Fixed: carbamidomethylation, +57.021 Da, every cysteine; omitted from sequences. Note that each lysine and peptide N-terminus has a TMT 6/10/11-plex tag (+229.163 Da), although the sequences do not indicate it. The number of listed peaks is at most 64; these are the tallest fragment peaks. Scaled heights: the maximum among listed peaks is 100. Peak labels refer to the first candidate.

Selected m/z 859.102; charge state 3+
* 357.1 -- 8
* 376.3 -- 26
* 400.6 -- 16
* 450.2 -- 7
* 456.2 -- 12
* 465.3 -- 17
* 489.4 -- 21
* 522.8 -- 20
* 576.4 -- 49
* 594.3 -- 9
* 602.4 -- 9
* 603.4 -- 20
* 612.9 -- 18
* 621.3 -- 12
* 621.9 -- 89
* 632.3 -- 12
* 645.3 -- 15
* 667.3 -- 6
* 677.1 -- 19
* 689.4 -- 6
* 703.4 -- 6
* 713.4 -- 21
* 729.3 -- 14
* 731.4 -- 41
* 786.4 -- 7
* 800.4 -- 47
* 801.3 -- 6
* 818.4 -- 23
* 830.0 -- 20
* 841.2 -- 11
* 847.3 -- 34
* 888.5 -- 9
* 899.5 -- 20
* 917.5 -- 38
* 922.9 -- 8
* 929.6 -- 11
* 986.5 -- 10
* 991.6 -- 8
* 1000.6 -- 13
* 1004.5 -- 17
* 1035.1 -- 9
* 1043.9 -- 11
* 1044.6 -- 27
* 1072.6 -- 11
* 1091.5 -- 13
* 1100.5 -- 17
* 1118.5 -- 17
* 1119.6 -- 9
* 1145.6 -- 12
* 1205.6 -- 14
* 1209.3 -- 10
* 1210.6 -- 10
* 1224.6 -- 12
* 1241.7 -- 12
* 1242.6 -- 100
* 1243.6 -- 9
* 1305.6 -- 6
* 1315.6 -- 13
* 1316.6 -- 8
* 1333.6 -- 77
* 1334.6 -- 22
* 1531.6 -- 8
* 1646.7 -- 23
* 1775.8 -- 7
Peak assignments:
mz,ion
376.3,y1
489.4,y2
576.4,y3
713.4,y4
357.1,y4++
800.4,y5
929.6,y6
465.3,y6++
1044.6,y7
522.8,y7++
1145.6,y8
1242.6,y9
621.9,y9++
729.3,y11++
786.4,y12++
830.0,y13++
632.3,b4
731.4,b5
818.4,b6
917.5,b7
1004.5,b8
1118.5,b9
1205.6,b10
603.4,b10++
1333.6,b11
667.3,b11++
1531.6,b13
1646.7,b14
1775.8,b15
888.5,b15++
1000.6,b17++
1224.6,y9-H2O
899.5,b7-H2O
986.5,b8-H2O
594.3,b10-H2O++
1315.6,b11-H2O
991.6,b17-H2O++
1035.1,b18-H2O++
1091.5,b19-H2O++
703.4,a5
1100.5,b19++ or b9-H2O
801.3,y5 13C
1119.6,b9 13C
1243.6,y9 13C
1316.6,b11-H2O 13C
1334.6,b11 13C
Peptide matches: {"EESGVSVSNSQPTN[Deamidated]ESHSIK": "99%"}
Molecular formula: C101[13C]8H177N27[15N]2O42
Calculated mass: 2574.2815 Da
Intensity explained: 81%
Backbone bonds with an ion: 16 of 19
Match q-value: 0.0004
Protein match: Equilibrative nucleoside transporter 1 (SLC29A1, Q99808)
Taxon: Homo sapiens

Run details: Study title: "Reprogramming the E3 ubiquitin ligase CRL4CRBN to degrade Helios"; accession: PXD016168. The sample was taken from Homo sapiens. Experimental condition: run type: fraction series; strain: Jurkat; material: cells; health: T-cell acute lymphoblastic leukemia cell line; time: 4 hours; tmt channels: vehicle (DMSO) x3, ALV1 1 µM, ALV2 1 µM; fraction: 4. Digestion enzyme: trypsin. Tandem mass spectra were obtained on Orbitrap Fusion Lumos by means of CID fragmentation. Expect fragment mass errors of up to 0.5 m/z.